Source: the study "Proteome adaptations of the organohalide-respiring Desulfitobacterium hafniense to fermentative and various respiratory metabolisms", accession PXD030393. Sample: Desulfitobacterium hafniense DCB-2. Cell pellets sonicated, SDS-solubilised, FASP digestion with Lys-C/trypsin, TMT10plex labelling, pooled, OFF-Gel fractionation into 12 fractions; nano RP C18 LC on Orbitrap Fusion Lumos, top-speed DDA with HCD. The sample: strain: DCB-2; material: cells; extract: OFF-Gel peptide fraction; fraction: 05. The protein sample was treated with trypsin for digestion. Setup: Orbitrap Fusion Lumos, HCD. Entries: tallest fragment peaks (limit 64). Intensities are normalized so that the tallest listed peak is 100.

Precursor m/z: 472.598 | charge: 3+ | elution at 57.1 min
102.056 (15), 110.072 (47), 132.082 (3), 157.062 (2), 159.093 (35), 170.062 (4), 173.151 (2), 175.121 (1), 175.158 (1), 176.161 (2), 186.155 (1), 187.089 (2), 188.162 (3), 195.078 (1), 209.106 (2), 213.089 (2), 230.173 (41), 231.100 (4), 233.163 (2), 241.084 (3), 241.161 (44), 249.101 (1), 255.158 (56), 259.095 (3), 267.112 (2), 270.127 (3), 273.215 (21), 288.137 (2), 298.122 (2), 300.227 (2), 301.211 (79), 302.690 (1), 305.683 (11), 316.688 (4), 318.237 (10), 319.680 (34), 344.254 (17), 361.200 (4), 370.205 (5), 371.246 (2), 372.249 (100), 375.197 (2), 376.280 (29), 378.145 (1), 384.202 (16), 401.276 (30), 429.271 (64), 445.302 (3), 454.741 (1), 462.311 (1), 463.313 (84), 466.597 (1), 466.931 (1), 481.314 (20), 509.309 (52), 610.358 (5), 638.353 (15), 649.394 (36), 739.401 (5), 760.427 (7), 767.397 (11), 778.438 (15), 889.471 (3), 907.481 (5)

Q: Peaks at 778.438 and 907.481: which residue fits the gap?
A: Observed difference: 129.043. Matching residue: glutamate (E). Residue mass: 129.043.

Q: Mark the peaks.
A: y(1) at 376.280 | y(2) at 463.313 | y(3) at 649.394 | y(4) at 778.438 | y(5) at 907.481 | b(1) at 301.211 | b(2) at 372.249 | b(3) at 509.309 | b(3)(2+) at 255.158 | b(4) at 638.353 | b(4)(2+) at 319.680 | b(5) at 767.397 | b(5)(2+) at 384.202 | y(2)-H2O at 445.302 | y(3)-NH3(2+) at 316.688 | y(4)-H2O at 760.427 | y(5)-H2O at 889.471 | b(5)-H2O(2+) at 375.197 | a(1) at 273.215 | a(2) at 344.254 | a(3) at 481.314 | a(4) at 610.358 | a(5) at 739.401 | precursor-H2O(3+) at 466.597 | internal AH at 209.106 | internal EE-CO at 231.100 | internal EE-H2O at 241.084 | internal HE-H2O at 249.101 | internal EE at 259.095 | internal HE at 267.112 | Imm-E at 102.056 | Imm-H at 110.072 | Imm-W at 159.093 | whole tag at 230.173 | precursor-H2O(3+) 13C at 466.931

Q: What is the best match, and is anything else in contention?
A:
* (+229.16)-AAHEEWSK(+229.16): 0.99

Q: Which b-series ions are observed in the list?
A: b1, b2, b3, b4 and b5.

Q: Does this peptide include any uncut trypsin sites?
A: The peptide contains none.

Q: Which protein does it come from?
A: Flagellar assembly protein FliH (Dhaf_4148, B8FTR4), residues 169 to 176.

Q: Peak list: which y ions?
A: y1, y2, y3, y4 and y5.